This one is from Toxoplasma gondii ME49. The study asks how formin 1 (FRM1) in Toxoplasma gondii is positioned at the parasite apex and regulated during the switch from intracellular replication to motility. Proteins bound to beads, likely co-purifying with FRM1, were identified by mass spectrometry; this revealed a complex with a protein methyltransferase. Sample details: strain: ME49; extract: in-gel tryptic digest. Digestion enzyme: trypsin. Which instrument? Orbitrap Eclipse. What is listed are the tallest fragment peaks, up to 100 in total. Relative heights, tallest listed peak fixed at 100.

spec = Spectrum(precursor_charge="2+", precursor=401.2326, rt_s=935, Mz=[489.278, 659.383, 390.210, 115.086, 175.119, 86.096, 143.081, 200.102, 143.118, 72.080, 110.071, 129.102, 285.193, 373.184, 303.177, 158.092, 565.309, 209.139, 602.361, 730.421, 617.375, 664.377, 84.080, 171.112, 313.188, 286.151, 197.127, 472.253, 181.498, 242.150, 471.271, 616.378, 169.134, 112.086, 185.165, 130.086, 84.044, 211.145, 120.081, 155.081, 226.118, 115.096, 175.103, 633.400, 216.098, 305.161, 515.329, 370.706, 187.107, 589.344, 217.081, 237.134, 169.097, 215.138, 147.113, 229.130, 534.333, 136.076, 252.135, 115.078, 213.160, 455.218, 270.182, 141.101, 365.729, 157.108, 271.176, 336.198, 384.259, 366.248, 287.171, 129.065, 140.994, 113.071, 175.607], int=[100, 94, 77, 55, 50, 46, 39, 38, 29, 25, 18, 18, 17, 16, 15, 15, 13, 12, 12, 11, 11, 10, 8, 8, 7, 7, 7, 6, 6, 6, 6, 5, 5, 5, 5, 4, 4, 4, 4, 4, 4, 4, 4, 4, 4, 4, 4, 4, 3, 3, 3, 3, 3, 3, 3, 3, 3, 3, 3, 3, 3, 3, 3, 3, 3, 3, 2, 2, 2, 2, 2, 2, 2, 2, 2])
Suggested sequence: AAGLVSGAR
Estimated probability: 0.99
Calculated monoisotopic mass: 800.4505 Da; Share of listed intensity explained: 77%; Source protein: Uncharacterized protein (TGME49_313270, S8G2W7); Species: Toxoplasma gondii; Precursor neutral mass: 800.451 Da; Residues whose order the peaks leave open: G7-A8
Peak annotations: y(1) at 175.119; y(3) at 303.177; y(4) at 390.210; y(5) at 489.278; y(6) at 602.361; y(7) at 659.383; y(8) at 730.421; b(2) at 143.081; b(3) at 200.102; b(4) at 313.188; y(1)-H2O at 157.108; y(1)-NH3 at 158.092; y(2)-NH3 at 229.130; y(3)-NH3 at 286.151; y(4)-NH3 at 373.184; y(5)-H2O at 471.271; y(5)-NH3 at 472.253; a(2) at 115.086; a(4) at 285.193; int. AG at 129.065; int. GL-CO at 143.118; int. VS-H2O at 169.097; int. GL at 171.112; int. LV-CO at 185.165; int. VS at 187.107; int. LV at 213.160; int. SGA at 216.098; int. AGL at 242.150; int. GLV at 270.182; V immonium at 72.080; L/I immonium at 86.096; R-NH3 immonium at 112.086